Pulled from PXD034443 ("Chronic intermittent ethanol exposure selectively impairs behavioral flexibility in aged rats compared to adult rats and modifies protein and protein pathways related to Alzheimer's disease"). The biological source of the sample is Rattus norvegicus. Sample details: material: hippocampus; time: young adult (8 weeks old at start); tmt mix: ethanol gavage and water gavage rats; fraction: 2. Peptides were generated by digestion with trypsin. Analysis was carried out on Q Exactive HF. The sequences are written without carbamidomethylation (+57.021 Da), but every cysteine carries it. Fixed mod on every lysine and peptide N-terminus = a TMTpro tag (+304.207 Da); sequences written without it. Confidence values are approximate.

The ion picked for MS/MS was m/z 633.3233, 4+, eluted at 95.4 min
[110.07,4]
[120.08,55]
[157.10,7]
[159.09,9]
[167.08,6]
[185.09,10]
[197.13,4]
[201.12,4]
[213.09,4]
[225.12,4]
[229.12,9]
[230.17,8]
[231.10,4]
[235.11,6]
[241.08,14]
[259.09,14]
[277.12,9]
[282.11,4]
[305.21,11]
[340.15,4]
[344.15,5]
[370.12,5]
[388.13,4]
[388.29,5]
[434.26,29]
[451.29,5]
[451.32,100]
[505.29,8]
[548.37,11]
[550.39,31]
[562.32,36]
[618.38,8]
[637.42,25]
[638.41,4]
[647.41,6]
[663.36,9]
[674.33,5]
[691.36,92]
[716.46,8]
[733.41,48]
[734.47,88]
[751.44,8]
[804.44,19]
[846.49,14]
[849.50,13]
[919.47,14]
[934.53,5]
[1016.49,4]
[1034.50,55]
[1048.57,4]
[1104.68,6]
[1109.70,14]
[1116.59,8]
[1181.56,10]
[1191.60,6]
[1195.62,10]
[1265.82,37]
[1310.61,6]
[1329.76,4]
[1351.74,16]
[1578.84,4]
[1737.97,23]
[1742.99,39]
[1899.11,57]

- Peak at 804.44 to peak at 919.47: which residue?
  Between the peaks lies a gap of 115.03, matching aspartate (D), for which the residue mass is 115.03.

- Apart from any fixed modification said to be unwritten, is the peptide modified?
  No reportable modification.

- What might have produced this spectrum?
  EQELDDFEEELDPSVK (almost certain, 99%)

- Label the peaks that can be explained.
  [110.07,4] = unknown
[120.08,55] = imm. F
[157.10,7] = int(PS-CO)
[159.09,9] = unknown
[167.08,6] = int(PS-H2O)
[185.09,10] = int(PS)
[197.13,4] = unknown
[201.12,4] = int(LD-CO)
[213.09,4] = int(DP)
[225.12,4] = unknown
[229.12,9] = int(LD)
[230.17,8] = unknown
[231.10,4] = int(EE-CO)
[235.11,6] = unknown
[241.08,14] = int(EE-H2O)
[259.09,14] = int(EE)
[277.12,9] = int(FE)
[282.11,4] = unknown
[305.21,11] = cleaved tag
[340.15,4] = unknown
[344.15,5] = int(LDD)
[370.12,5] = int(EEE-H2O)
[388.13,4] = int(EEE)
[388.29,5] = unknown
[434.26,29] = b1
[451.29,5] = unknown
[451.32,100] = y1
[505.29,8] = unknown
[548.37,11] = unknown
[550.39,31] = y2
[562.32,36] = b2
[618.38,8] = unknown
[637.42,25] = y3
[638.41,4] = unknown
[647.41,6] = unknown
[663.36,9] = a3
[674.33,5] = b3-NH3
[691.36,92] = b3
[716.46,8] = y4-H2O
[733.41,48] = unknown
[734.47,88] = y4
[751.44,8] = unknown
[804.44,19] = b4
[846.49,14] = unknown
[849.50,13] = y5
[919.47,14] = b5
[934.53,5] = unknown
[1016.49,4] = b6-H2O
[1034.50,55] = b6
[1048.57,4] = unknown
[1104.68,6] = unknown
[1109.70,14] = unknown
[1116.59,8] = unknown
[1181.56,10] = b7
[1191.60,6] = unknown
[1195.62,10] = unknown
[1265.82,37] = unknown
[1310.61,6] = b8
[1329.76,4] = unknown
[1351.74,16] = unknown
[1578.84,4] = unknown
[1737.97,23] = unknown
[1742.99,39] = unknown
[1899.11,57] = unknown
Probably co-isolated: EALDISNSISESGGLNWK (4+), giving b2 at 505.29, b3 at 618.38, b4 at 733.41, y3 at 751.44, b5 at 846.49